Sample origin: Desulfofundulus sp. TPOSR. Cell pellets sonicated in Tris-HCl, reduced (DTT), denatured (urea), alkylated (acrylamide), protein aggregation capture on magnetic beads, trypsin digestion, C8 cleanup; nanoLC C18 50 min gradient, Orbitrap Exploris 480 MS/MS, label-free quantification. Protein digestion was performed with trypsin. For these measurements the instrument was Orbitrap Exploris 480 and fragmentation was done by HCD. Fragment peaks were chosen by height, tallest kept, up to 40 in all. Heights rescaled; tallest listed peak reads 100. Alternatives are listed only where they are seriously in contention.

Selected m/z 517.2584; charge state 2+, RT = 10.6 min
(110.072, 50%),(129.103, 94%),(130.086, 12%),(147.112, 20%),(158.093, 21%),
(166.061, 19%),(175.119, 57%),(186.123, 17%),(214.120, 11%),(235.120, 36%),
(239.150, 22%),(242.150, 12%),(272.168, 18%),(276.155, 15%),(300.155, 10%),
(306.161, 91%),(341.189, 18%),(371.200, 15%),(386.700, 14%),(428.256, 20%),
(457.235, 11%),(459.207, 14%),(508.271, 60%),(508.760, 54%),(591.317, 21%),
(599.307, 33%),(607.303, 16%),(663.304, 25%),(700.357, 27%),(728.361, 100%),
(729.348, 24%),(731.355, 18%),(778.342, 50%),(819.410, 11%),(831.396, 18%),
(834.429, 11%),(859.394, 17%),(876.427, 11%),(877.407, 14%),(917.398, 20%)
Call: VRDVEEMR
Estimated confidence: almost certain
Error: +0.0 ppm
Protein: Acetyltransferase (SAMN02745219_00380, A0A1M6BBU5)
Residues: 294-301
Precursor neutral mass: 1032.502 Da
Order not shown by the fragments: V1-R2, V4-E5
Labelled peaks:
y1-NH3: 158.09
y1: 175.12
b2-NH3: 239.15
b5++: 300.16
y2: 306.16
b3: 371.20
y7-NH3++: 459.21
b5: 599.31
y5: 663.30
a6: 700.36
b6: 728.36
y6: 778.34
a7: 831.40
b7: 859.39
y7-NH3: 917.40